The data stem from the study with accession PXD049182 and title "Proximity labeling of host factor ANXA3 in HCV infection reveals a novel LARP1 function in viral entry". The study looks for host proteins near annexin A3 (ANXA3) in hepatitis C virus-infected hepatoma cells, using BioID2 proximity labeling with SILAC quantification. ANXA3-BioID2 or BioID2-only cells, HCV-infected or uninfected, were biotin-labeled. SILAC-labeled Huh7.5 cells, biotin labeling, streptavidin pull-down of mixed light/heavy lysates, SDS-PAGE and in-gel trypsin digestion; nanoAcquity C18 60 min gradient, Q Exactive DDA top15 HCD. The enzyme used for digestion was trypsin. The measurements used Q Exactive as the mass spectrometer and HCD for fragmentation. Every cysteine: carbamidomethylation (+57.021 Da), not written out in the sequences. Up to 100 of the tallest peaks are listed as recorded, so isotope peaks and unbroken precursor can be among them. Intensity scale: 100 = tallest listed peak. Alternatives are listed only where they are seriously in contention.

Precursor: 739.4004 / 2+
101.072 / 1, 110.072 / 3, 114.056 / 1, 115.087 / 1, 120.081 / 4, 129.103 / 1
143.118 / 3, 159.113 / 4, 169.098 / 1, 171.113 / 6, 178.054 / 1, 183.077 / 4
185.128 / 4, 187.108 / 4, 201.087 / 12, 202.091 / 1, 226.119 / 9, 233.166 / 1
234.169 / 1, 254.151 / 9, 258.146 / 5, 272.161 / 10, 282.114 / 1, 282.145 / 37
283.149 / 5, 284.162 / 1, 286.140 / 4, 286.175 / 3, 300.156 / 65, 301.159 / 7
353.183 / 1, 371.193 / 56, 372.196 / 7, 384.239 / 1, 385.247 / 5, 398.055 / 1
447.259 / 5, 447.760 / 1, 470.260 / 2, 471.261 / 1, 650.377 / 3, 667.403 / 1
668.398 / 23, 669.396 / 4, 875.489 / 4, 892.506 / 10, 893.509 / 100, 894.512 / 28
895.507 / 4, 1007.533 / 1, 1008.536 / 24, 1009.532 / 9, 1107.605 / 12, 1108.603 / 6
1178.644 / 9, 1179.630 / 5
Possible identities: {"EVAALR[Label:13C(6)15N(4)]SQLEEGR[Label:13C(6)15N(4)]": "55%"}
Assigned peaks: b3 (300.156) | b4 (371.193) | b3-H2O (282.145) | b10 (1107.605) | a3 (272.161) | int(R[Label:13C(6)15N(4)]S) (254.151) | y10 (1178.644) | b4 M+1 (372.196) | b3 M+1 (301.159) | b10 M+1 (1108.603) | int(VA) (171.113) | b3-H2O M+1 (283.149) | y1 (185.128) | int(VA-CO) (143.118) | b4-H2O (353.183) | Imm-Q (101.072)